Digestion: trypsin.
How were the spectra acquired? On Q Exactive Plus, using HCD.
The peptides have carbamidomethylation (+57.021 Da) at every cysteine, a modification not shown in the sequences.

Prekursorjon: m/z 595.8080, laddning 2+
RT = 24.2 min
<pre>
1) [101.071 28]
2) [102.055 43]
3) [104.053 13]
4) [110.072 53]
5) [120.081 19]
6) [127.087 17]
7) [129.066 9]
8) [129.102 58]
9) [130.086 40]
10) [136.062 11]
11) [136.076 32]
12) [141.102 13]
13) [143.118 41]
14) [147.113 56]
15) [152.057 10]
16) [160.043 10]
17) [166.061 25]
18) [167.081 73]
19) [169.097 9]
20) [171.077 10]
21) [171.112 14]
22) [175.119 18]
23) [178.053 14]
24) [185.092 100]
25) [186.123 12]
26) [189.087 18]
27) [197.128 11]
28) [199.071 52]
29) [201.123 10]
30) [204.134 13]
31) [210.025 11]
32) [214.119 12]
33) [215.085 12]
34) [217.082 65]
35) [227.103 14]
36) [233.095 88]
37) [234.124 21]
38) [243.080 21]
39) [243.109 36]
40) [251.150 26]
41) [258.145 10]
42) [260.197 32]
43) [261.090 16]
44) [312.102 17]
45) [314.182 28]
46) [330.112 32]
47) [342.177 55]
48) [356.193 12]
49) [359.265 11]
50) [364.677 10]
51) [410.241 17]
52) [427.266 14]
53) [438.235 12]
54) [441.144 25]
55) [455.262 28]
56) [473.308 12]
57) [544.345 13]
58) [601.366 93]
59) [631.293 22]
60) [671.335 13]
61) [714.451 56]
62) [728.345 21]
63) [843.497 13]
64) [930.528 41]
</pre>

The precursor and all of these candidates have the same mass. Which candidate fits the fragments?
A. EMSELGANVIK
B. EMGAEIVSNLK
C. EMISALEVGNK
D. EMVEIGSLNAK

Best fit: A
b and y ions matched in the spectrum: 10 for A, 4 for B, 3 for C and 3 for D.

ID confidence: 99%
Fragment matches: 601.37 -> y6; 233.10 -> a2; 129.10 -> y1-H2O; 714.45 -> y7; 147.11 -> y1; 342.18 -> internal GANV; 102.06 -> a1; 930.53 -> y9; 130.09 -> y1-NH3; 243.11 -> internal GAN; 330.11 -> b3-H2O; 260.20 -> y2; 243.08 -> b2-H2O; 261.09 -> b2; 544.35 -> y5; 843.50 -> y8; 104.05 -> immonium M; 473.31 -> y4; 356.19 -> internal LGAN; 359.27 -> y3